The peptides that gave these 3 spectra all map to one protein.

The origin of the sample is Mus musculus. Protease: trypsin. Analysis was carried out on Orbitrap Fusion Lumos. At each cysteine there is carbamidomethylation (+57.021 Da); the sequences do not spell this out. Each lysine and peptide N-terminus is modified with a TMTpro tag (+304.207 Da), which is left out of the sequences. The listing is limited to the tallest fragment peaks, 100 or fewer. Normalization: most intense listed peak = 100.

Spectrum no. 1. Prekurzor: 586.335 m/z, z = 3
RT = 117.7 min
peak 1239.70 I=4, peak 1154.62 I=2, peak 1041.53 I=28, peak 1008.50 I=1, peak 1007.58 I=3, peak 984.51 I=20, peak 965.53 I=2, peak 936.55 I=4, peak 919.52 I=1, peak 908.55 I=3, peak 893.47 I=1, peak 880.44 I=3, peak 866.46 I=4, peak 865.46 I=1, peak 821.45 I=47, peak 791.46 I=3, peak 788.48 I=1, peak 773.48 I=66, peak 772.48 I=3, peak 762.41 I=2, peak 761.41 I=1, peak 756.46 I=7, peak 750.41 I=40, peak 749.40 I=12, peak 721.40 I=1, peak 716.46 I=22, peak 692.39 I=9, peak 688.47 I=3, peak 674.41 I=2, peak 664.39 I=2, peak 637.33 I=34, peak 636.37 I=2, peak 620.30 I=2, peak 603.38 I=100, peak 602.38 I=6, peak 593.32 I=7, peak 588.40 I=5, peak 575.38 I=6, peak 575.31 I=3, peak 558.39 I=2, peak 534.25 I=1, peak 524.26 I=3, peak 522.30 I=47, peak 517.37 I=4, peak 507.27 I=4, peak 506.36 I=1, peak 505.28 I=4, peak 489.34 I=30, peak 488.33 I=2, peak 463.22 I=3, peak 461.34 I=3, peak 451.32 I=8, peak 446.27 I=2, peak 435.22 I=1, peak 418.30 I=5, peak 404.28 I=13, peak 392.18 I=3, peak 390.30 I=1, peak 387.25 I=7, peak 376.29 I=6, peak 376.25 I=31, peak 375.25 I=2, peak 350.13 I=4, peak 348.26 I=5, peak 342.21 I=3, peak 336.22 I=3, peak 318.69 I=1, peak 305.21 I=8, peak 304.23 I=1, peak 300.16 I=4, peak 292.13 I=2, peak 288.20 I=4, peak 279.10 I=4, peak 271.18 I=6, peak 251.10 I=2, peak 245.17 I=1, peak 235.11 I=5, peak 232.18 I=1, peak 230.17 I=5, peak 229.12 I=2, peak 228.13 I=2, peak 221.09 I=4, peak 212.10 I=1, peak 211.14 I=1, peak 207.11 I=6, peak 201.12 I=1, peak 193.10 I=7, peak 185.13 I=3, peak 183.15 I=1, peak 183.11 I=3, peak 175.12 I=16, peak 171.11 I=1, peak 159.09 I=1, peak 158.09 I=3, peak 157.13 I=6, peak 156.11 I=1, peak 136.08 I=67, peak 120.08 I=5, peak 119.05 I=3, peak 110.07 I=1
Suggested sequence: ALNLGYALDYALR
Confidence: 99%
Matched peaks:
136.08	Y immonium
157.13	int(AL-CO)
158.09	y1-NH3
171.11	int(LG)
175.12	y1
185.13	int(AL)
193.10	int(GY-CO)
201.12	int(LD-CO)
207.11	int(YA-CO)
221.09	int(GY)
228.13	int(LN)
229.12	int(LD)
235.11	int(YA)
251.10	int(DY-CO)
271.18	y2-NH3
279.10	int(DY)
288.20	y2
292.13	int(GYA)
300.16	int(ALD)
305.21	cleaved tag
342.21	y3-NH3
348.26	a1
350.13	int(DYA)
376.25	b1
392.18	int(LDY)
461.34	a2
463.22	int(YALD)
489.34	b2
505.28	y4-NH3
522.30	y4
575.38	a3
603.38	b3
620.30	y5-NH3
637.33	y5
688.47	a4
716.46	b4
750.41	y6
756.46	b5-NH3
773.48	b5
821.45	y7
908.55	a6
919.52	b6-NH3
936.55	b6
984.51	y8
1007.58	b7
1041.53	y9
1154.62	y10

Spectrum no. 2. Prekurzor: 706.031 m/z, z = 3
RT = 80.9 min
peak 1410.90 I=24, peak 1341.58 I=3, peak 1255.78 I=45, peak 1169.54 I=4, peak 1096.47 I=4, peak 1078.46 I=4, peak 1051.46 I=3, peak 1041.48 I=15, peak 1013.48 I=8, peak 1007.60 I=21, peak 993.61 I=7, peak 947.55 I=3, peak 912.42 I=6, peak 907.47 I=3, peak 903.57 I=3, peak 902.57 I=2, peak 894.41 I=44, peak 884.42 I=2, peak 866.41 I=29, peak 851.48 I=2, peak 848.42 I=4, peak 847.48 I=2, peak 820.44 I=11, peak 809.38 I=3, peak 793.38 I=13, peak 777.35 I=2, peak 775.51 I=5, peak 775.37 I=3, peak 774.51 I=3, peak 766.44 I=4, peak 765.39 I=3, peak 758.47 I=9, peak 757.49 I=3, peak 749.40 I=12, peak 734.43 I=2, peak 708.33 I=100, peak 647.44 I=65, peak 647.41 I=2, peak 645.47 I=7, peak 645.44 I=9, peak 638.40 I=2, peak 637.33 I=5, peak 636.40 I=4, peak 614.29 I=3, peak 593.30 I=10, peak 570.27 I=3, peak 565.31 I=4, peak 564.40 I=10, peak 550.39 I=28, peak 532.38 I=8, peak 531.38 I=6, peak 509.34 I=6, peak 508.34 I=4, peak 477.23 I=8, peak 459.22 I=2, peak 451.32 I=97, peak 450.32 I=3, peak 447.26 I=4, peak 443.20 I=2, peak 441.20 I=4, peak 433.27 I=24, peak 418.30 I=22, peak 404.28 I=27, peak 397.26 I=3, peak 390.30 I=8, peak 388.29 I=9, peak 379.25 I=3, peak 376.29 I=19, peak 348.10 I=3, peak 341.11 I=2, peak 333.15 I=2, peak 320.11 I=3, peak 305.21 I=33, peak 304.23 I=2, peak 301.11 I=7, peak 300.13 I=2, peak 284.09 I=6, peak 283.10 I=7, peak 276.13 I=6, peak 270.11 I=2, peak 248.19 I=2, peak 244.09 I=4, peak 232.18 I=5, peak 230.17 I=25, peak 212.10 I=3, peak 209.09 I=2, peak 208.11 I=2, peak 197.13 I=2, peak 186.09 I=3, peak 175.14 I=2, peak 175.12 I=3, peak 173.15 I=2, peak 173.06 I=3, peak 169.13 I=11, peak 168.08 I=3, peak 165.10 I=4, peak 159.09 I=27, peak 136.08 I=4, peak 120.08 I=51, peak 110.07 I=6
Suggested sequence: QCDWFQGDQPVK
Confidence: 99%
Matched peaks:
120.08	F immonium
159.09	W immonium
169.13	int(PV-CO)
173.06	int(GD)
186.09	int(QG)
197.13	int(PV)
244.09	int(DQ)
276.13	int(FQ)
301.11	int(QGD)
305.21	cleaved tag
333.15	int(FQG)
433.27	b1
451.32	y1
550.39	y2
565.31	a2
593.30	b2
647.44	y3
708.33	b3
757.49	y4-H2O
758.47	y4-NH3
866.41	a4
894.41	b4
947.55	y6
1013.48	a5
1041.48	b5
1169.54	b6
1341.58	b8

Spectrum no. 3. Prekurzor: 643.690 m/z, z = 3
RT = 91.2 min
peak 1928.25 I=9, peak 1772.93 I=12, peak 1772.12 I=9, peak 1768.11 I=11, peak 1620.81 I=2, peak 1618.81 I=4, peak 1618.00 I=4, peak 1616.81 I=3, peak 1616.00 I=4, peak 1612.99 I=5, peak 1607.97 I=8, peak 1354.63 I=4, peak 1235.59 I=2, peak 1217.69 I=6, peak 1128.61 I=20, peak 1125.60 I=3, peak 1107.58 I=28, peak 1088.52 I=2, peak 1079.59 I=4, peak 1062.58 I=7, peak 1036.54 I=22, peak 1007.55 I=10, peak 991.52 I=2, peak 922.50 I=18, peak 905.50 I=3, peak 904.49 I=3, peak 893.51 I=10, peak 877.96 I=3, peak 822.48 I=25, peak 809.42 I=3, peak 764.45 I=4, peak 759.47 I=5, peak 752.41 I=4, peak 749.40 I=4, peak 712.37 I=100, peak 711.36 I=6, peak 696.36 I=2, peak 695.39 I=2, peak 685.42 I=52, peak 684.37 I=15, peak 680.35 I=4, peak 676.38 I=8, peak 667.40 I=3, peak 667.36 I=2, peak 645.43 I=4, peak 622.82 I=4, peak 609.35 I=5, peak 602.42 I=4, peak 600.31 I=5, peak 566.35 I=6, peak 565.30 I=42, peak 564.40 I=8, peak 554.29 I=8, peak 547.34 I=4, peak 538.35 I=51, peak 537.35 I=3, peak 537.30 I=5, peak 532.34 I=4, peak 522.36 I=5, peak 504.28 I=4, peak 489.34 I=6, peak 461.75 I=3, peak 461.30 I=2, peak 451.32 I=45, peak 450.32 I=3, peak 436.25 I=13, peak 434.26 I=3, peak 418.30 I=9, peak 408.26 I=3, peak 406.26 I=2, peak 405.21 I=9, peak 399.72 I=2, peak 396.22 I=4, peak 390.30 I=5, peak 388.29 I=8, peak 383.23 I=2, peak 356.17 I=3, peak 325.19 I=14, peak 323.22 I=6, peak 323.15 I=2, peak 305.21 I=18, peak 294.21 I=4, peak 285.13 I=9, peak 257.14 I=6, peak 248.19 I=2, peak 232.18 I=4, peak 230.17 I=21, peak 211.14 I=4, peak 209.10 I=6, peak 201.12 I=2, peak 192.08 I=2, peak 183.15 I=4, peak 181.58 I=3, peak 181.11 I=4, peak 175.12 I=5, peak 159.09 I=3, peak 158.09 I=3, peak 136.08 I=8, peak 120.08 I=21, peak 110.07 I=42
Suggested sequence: MEFPLNAHFSK
Confidence: 99%
Matched peaks:
110.07	H immonium
120.08	F immonium
181.11	int(AH-CO)
183.15	int(PL-CO)
209.10	int(AH)
211.14	int(PL)
257.14	int(HF-CO)
285.13	int(HF)
305.21	cleaved tag
323.15	int(NAH)
325.19	int(PLN)
356.17	int(AHF)
396.22	int(PLNA)
408.26	a1
436.25	b1
451.32	y1
504.28	y6++
537.30	a2
538.35	y2
565.30	b2
609.35	y8++
622.82	b8++
667.40	y3-H2O
680.35	int(PLNAHF)
684.37	a3
685.42	y3
696.36	b9++
712.37	b3
809.42	b4
822.48	y4
893.51	y5
904.49	b5-H2O
922.50	b5
1007.55	y6
1036.54	b6
1079.59	a7
1107.58	b7
1217.69	y8

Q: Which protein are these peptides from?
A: Collagen alpha-3(VI) chain (Col6a3, E9PWQ3).